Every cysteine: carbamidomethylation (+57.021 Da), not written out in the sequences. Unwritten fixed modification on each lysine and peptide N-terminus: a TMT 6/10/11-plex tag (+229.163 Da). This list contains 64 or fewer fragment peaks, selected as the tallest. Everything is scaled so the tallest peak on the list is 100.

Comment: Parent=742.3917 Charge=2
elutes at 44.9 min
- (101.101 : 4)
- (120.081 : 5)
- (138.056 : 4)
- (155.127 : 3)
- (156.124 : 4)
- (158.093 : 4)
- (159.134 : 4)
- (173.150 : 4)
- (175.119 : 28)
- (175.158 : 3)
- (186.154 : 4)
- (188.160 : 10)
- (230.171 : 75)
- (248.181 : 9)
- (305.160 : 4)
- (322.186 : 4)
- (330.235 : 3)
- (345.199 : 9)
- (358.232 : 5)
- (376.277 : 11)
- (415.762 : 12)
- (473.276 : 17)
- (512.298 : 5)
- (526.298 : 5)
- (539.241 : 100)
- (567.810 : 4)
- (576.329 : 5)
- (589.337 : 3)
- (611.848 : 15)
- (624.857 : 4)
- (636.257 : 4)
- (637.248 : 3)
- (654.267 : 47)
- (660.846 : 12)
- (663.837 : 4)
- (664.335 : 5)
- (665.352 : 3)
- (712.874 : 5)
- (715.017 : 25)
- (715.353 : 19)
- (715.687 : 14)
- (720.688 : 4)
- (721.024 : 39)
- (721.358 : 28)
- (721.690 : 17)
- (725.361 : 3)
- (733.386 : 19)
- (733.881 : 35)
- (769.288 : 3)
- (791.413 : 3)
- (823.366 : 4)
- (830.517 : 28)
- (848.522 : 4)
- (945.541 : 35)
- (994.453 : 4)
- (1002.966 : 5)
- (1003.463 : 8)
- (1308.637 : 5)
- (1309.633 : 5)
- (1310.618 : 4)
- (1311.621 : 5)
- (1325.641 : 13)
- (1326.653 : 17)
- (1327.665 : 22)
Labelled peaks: [(120.081, "Imm-F"), (158.093, "y1-NH3"), (175.119, "y1"), (230.171, "tag ion"), (305.160, "y2-NH3"), (322.186, "y2"), (330.235, "a1"), (358.232, "b1"), (473.276, "b4++"), (539.241, "y4"), (637.248, "y5-NH3"), (654.267, "y5"), (733.386, "parent-H2O++"), (733.881, "parent-NH3++"), (769.288, "y6"), (830.517, "b3"), (945.541, "b4")]
First choice: QKDN[+0.9840]GCFR [secure, 99%]
Mods: deamidation on N4
Theoretical neutral mass: 1482.7655 Da
Error: +2.3 ppm
Share of listed intensity explained: 51%
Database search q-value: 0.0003
Source protein: Alpha-2-macroglobulin (A2M, A0ABI7YCN6)
Protein's organism: Felis catus
Precursor neutral mass: 1482.769 Da
Residues the ladder does not order: G5-C6

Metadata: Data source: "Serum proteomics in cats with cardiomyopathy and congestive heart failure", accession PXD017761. The sample originates from Felis catus. Sample details: material: serum. Protease: trypsin. Measurements were performed with Q Exactive as the instrument.